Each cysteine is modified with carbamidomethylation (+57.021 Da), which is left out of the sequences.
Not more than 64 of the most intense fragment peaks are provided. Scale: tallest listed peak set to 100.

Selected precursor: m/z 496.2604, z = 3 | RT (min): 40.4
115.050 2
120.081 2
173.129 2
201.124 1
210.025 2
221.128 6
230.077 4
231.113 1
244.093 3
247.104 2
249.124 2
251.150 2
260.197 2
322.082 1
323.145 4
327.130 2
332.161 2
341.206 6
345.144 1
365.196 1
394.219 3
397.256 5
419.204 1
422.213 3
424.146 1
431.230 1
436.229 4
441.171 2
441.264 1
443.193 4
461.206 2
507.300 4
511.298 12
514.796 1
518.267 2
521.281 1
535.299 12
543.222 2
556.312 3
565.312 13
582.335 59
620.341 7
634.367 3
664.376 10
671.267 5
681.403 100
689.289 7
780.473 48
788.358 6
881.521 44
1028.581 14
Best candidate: GGDQTFTVVANHLK - 99%
Mods: none
Precursor mass error: +1.2 ppm
Matched intensity: 85%
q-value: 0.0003
Taxon: Clavibacter nebraskensis
Observed mass: 1485.759 Da
Stretches of unproven order: Q4-T5, L13-K14
Fragment assignments:
| m/z | ion |
|---|---|
| 115.050 | b2 |
| 120.081 | immonium F |
| 173.129 | TV-CO internal |
| 201.124 | TV internal |
| 221.128 | TF-CO internal |
| 230.077 | b3 |
| 231.113 | TF-H2O internal |
| 244.093 | DQ internal |
| 249.124 | TF internal |
| 251.150 | HL internal |
| 260.197 | y2 |
| 323.145 | ANH internal |
| 341.206 | y6++ |
| 397.256 | y3 |
| 422.213 | VANH internal |
| 436.229 | ANHL internal |
| 441.171 | b5-H2O |
| 441.264 | y8++ |
| 511.298 | y4 |
| 514.796 | y9++ |
| 556.312 | y10-H2O++ |
| 582.335 | y5 |
| 620.341 | y11-H2O++ |
| 664.376 | y6-NH3 |
| 681.403 | y6 |
| 689.289 | b7-H2O |
| 780.473 | y7 |
| 788.358 | b8-H2O |
| 881.521 | y8 |
| 1028.581 | y9 |

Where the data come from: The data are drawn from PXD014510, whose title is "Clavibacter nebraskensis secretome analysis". The specimen is from Clavibacter nebraskensis NCPPB 2581. Sample details: material: bacterial secretome; strain: DOAB232 (weakly aggressive); medium: tomato xylem sap (non-host). enzyme=trypsin. Acquired on Q Exactive.